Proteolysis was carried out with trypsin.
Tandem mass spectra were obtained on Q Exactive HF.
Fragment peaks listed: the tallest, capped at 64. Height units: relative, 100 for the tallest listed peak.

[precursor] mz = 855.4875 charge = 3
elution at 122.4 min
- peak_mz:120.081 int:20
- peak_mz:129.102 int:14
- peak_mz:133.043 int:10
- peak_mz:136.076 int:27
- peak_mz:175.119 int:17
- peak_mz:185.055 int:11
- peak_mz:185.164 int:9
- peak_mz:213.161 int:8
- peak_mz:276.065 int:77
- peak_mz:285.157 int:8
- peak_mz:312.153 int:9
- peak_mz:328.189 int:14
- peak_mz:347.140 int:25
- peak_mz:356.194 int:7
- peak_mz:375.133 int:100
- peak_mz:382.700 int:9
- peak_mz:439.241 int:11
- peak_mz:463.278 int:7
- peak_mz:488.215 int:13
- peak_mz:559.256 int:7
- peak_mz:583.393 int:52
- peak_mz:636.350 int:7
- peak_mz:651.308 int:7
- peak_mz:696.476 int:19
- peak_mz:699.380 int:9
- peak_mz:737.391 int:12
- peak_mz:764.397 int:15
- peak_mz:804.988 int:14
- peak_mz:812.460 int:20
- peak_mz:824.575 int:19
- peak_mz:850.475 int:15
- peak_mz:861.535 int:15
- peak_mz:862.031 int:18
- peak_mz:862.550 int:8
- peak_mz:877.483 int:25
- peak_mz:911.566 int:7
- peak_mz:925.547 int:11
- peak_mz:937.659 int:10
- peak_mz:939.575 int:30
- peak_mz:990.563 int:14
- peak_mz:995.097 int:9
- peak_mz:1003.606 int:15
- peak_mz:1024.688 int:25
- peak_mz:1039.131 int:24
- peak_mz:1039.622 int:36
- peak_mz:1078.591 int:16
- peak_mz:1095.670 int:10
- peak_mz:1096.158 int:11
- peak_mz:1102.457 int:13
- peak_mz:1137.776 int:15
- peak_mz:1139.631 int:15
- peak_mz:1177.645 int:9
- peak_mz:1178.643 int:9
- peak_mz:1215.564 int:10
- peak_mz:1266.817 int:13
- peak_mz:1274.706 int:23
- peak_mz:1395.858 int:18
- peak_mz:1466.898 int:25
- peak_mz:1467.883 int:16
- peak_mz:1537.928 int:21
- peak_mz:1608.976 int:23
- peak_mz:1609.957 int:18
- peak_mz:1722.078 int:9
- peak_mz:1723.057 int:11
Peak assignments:
a1: 133.043
y1: 175.119
internal VI-28: 185.164
internal VI: 213.161
b2: 276.065
internal QGV: 285.157
internal DVI: 328.189
a3: 347.140
internal AQGV: 356.194
b3: 375.133
b4: 488.215
b5: 559.256
y5: 583.393
y6: 696.476
y15(2+): 804.988
y7: 824.575
y16(2+): 861.535
y16(2+) 13C: 862.031
y8: 937.659
y18(2+): 939.575
y19-17(2+): 995.097
y19(2+): 1003.606
y9: 1024.688
y20(2+): 1039.131
y21(2+): 1095.670
y10: 1137.776
y11: 1266.817
y12: 1395.858
y13: 1466.898
y14: 1537.928
y15: 1608.976
Potential peptides:
1) C[+57.0215]DVIAQGVIAAAEELSLKIPIVVR [confident, 99%]
Modified residues: carbamidomethylation on C1
Formula: C114H198N30O34S
Monoisotopic mass: 2563.4407 Da
Error: -0.0 ppm
Backbone bonds with an ion: 18 of 23
Observed mass: 2563.441 Da